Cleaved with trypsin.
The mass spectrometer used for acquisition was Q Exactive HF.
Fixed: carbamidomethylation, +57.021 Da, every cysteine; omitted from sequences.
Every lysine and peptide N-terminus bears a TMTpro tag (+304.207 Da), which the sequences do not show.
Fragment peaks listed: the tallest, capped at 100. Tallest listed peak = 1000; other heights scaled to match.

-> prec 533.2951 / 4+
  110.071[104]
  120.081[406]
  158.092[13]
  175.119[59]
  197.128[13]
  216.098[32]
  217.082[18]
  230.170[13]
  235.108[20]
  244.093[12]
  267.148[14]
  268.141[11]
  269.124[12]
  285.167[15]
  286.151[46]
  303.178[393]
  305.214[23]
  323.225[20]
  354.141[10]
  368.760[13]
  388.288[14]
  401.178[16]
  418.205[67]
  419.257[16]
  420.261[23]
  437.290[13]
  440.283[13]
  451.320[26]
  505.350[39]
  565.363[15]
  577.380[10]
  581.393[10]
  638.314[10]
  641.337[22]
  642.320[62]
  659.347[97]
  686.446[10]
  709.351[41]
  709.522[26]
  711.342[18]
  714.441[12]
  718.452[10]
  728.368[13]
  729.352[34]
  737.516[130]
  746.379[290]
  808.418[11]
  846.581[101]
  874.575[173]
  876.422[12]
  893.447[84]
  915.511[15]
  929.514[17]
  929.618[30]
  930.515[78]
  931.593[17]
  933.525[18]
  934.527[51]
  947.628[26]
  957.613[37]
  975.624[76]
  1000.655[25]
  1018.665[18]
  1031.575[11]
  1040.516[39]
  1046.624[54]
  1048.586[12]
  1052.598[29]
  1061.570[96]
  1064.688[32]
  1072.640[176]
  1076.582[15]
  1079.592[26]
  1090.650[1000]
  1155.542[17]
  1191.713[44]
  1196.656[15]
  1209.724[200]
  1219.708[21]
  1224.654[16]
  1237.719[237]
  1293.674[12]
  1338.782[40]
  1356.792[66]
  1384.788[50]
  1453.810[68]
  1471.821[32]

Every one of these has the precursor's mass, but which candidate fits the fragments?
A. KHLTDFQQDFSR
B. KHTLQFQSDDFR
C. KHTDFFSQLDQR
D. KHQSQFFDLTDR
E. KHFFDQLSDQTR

KHTDFFSQLDQR, labeled C. The counts of b and y ions that match are 3 for A, 5 for B, 15 for C, 3 for D and 3 for E.

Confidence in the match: 99%
Matched peaks:
175.119	y_1
303.178	y_2
418.205	y_3
659.347	y_5
746.379	y_6
893.447	y_7
1040.516	y_8
1155.542	y_9
737.516	b_1
874.575	b_2
975.624	b_3
1090.650	b_4
1237.719	b_5
1384.788	b_6
1471.821	b_7
158.092	y_1-NH3
285.167	y_2-H2O
286.151	y_2-NH3
401.178	y_3-NH3
641.337	y_5-H2O
642.320	y_5-NH3
728.368	y_6-H2O
729.352	y_6-NH3
876.422	y_7-NH3
957.613	b_3-H2O
1072.640	b_4-H2O
1219.708	b_5-H2O
1453.810	b_7-H2O
709.522	a_1
846.581	a_2
947.628	a_3
1209.724	a_5
1356.792	a_6
216.098	int SQ
217.082	int TD
235.108	int FS
244.093	int DQ
354.141	int HTD
110.071	imm. H
120.081	imm. F
305.214	cleaved tag